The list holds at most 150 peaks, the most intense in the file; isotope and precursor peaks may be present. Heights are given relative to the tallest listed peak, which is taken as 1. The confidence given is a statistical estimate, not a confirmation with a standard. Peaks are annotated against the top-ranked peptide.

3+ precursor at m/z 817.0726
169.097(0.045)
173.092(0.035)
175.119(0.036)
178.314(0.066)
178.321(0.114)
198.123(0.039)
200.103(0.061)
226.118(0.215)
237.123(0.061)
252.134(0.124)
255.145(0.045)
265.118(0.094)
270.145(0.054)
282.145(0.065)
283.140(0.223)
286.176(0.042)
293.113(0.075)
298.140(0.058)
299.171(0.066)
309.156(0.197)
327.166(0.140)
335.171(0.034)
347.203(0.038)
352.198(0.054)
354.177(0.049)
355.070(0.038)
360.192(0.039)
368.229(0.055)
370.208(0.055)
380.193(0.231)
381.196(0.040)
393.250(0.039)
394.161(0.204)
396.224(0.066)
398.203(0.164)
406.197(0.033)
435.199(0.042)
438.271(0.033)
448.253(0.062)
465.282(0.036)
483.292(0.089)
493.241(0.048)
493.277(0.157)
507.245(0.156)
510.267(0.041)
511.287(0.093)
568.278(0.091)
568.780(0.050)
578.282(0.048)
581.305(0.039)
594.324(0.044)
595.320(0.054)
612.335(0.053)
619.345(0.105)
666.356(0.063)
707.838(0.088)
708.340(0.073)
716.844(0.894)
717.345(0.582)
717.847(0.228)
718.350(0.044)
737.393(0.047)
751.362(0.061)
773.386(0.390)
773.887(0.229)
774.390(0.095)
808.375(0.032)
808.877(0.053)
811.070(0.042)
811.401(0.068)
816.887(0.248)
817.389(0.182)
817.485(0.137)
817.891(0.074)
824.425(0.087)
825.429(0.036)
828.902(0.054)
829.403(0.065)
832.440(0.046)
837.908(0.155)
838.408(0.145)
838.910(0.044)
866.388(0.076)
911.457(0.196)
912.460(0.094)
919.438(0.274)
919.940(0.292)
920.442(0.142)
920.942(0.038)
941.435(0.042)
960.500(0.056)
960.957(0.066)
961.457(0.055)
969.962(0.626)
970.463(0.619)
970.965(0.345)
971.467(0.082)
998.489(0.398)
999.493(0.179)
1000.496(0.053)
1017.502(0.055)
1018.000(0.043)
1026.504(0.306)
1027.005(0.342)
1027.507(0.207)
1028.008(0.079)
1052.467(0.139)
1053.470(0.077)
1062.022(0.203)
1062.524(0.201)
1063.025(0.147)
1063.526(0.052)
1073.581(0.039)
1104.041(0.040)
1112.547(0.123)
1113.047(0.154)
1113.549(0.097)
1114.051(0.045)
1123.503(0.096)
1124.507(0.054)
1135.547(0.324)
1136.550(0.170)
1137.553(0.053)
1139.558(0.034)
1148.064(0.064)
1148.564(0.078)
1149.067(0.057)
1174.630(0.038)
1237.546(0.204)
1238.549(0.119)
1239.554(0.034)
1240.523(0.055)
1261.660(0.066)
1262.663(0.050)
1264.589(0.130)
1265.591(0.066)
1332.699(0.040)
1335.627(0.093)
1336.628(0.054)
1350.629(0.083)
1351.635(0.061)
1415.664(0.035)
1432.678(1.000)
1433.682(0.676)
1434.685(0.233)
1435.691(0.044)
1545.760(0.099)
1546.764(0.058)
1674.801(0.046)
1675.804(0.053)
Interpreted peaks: 175.119: y(1) +R; 347.203: y(3) +AT; 448.253: y(4) +T; 595.320: y(5) +F; 666.356: y(6) +A; 737.393: y(7) +A; 824.425: y(8) +S; 911.457: y(9) +S; 998.489: y(10) +S; 1135.547: y(11) +H; 568.278: y(11)++; 1264.589: y(12) +E; 1335.627: y(13) +A; 1432.678: y(14) +P; 716.844: y(14)++; 1545.760: y(15) +L; 773.386: y(15)++; 1674.801: y(16) +E; 837.908: y(16)++; 919.438: y(17)++ +Y; 969.962: y(18)++ +T; 1026.504: y(19)++ +I; 1062.022: y(20)++ +A; 1112.547: y(21)++ +T; 1148.064: y(22)++ +A; 226.118: b(3) +GPA; 327.166: b(4) +T; 398.203: b(5) +A; 511.287: b(6) +I; 612.335: b(7) +T; 360.192: y(7)-H2O++; 1415.664: y(14)-NH3; 707.838: y(14)-H2O++; 828.902: y(16)-H2O++; 960.957: y(18)-H2O++; 1017.502: y(19)-H2O++; 1139.558: y(22)-NH3++; 309.156: b(4)-H2O; 380.193: b(5)-H2O; 493.277: b(6)-H2O; 594.324: b(7)-H2O; 198.123: a(3); 299.171: a(4); 370.208: a(5); 483.292: a(6); 811.070: p-H2O+++; 169.097: int(PA); 173.092: int(AT); 237.123: int(TY-CO); 252.134: int(PAT-H2O); 265.118: int(TY); 270.145: int(PAT); 286.176: int(TAI); 293.113: int(YE); 298.140: int(PAE); 394.161: int(TYE); 406.197: int(YEL); 435.199: int(PAEH); 507.245: int(ITYE); 381.196: b(5)-H2O 13C; 568.780: y(11)++ 13C; 708.340: y(14)-H2O++ 13C; 717.345: y(14)++ 13C; 717.847: y(14)++ 13C2; 718.350: y(14)++ 13C3; 773.887: y(15)++ 13C; 774.390: y(15)++ 13C2; 811.401: p-H2O+++ 13C; 825.429: y(8) 13C; 829.403: y(16)-H2O++ 13C; 838.408: y(16)++ 13C; 838.910: y(16)++ 13C2; 912.460: y(9) 13C; 919.940: y(17)++ 13C; 920.442: y(17)++ 13C2; 920.942: y(17)++ 13C3; 961.457: y(18)-H2O++ 13C; 970.463: y(18)++ 13C; 970.965: y(18)++ 13C2; 971.467: y(18)++ 13C3; 999.493: y(10) 13C; 1000.496: y(10) 13C2; 1018.000: y(19)-H2O++ 13C; 1027.005: y(19)++ 13C; 1027.507: y(19)++ 13C2; 1028.008: y(19)++ 13C3; 1062.524: y(20)++ 13C; 1063.025: y(20)++ 13C2; 1063.526: y(20)++ 13C3; 1113.047: y(21)++ 13C; 1113.549: y(21)++ 13C2; 1114.051: y(21)++ 13C3; 1136.550: y(11) 13C; 1137.553: y(11) 13C2; 1148.564: y(22)++ 13C; 1149.067: y(22)++ 13C2; 1265.591: y(12) 13C; 1336.628: y(13) 13C; 1433.682: y(14) 13C; 1434.685: y(14) 13C2; 1435.691: y(14) 13C3; 1546.764: y(15) 13C; 1675.804: y(16) 13C
Leading candidate: GPATAITYELPAEHSSSAAFTATR
Assignment confidence: high
Close rivals: nothing close
Mods: none
Elemental formula: C107H165N29O37
Monoisotopic mass: 2448.1921 Da
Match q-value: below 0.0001
Measured neutral mass: 2448.196 Da
Residues the ladder does not order: G1-P2, A22-T23
Apparently also in the isolation window: AQTASTLQSLAELDGK, 2+, precursor 816.93. Ions: 200.103: b(2); 832.440: y(8); 960.500: y(9); 1073.581: y(10); 1174.630: y(11); 1261.660: y(12); 1332.699: y(13)

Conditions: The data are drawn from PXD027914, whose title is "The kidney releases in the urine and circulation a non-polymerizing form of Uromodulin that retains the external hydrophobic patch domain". Conditions of this sample: organism: Homo sapiens; method: Orbitrap Fusion Lumos, trypsin digest, EThcD. Digestion protease: trypsin. The technique used to fragment the peptides was HCD.